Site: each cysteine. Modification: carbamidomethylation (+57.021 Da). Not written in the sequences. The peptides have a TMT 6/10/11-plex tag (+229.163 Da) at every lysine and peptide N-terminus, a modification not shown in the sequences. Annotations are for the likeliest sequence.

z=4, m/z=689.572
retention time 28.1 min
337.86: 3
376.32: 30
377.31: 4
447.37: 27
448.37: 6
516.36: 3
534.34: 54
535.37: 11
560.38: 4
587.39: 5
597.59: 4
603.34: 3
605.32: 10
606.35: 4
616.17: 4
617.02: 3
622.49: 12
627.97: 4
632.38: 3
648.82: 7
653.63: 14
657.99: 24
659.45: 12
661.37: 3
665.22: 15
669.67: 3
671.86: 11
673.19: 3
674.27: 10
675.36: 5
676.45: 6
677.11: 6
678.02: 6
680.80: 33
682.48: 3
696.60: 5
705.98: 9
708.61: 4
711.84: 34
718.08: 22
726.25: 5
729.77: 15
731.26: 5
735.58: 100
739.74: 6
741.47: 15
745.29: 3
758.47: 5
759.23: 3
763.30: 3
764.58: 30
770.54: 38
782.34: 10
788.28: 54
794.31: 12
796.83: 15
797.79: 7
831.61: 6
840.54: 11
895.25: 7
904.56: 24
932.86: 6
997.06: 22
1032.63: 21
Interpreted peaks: 376.32 y1, 447.37 y2, 534.34 y3, 605.32 y4, 796.83 b12^2+, 840.54 b13^2+, 904.56 b14^2+, 997.06 b16^2+, 1032.63 b17^2+, 516.36 y3-H2O, 587.39 y4-H2O, 377.31 y1 isotope, 448.37 y2 isotope, 535.37 y3 isotope, 606.35 y4 isotope
First choice: EDAGEYECHASNSQGQASASAK
Probability: 99%
Mods: only the fixed ones; Monoisotopic mass: 2754.2557 Da; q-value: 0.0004; Taxon: Homo sapiens; Measured neutral mass: 2754.259 Da; Order not fixed by the main ion series: E1-N12, G15-Q16

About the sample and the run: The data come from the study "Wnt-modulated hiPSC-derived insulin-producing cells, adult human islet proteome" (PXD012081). The sample is from Homo sapiens. Sample details: run type: fraction series; material: hiPSC-derived pancreatic endocrine cells and adult pancreatic islets (mixed in TMT pool); extract: basic pH reversed-phase peptide fraction. Protein cleavage by trypsin. The fragmentation method was CID, and the measurements were made on Orbitrap Fusion. Fragments were measured at unit resolution, so match them within 0.5 m/z.